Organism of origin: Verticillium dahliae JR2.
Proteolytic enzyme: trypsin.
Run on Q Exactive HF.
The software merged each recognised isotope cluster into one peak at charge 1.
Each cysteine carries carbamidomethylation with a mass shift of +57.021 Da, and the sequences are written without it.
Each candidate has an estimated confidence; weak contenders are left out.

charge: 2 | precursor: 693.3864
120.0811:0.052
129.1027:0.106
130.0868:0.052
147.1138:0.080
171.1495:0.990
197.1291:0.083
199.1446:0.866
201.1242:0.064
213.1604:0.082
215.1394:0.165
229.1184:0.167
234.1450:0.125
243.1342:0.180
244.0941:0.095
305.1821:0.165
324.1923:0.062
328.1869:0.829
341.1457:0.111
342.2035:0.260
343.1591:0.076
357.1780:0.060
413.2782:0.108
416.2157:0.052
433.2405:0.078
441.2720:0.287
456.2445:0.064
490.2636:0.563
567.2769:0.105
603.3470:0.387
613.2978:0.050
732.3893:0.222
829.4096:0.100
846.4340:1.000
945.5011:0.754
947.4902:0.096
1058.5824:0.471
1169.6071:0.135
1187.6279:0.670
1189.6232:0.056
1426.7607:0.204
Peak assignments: 129.10: y1-H2O | 130.09: y1-NH3 | 147.11: y1 | 171.15: a2 | 199.14: b2 | 201.12: int(VE-CO) | 213.16: int(LV) | 215.14: int(EL-CO) | 229.12: int(VE) | 234.15: y2 | 243.13: int(EL) | 244.09: int(NE) | 305.18: y3 | 324.19: int(VEL-H2O) | 328.19: b3 | 342.20: int(VEL) | 343.16: int(VNE) | 357.18: int(NEL) | 413.28: a4 | 416.22: y4-NH3 | 433.24: y4 | 441.27: b4 | 456.24: int(ELVN) | 490.26: y5 | 603.35: y6 | 732.39: y7 | 829.41: y8-NH3 | 846.43: y8 | 945.50: y9 | 1058.58: y10 | 1169.61: y11-H2O | 1187.63: y11
Sequence: VVELVNELGQASK (confidence 0.99)
Calculated monoisotopic mass: 1384.7562 Da
Precursor mass error: +1.5 ppm
Intensity explained: 92%
Measured neutral mass: 1384.758 Da
Stretches of unproven order: none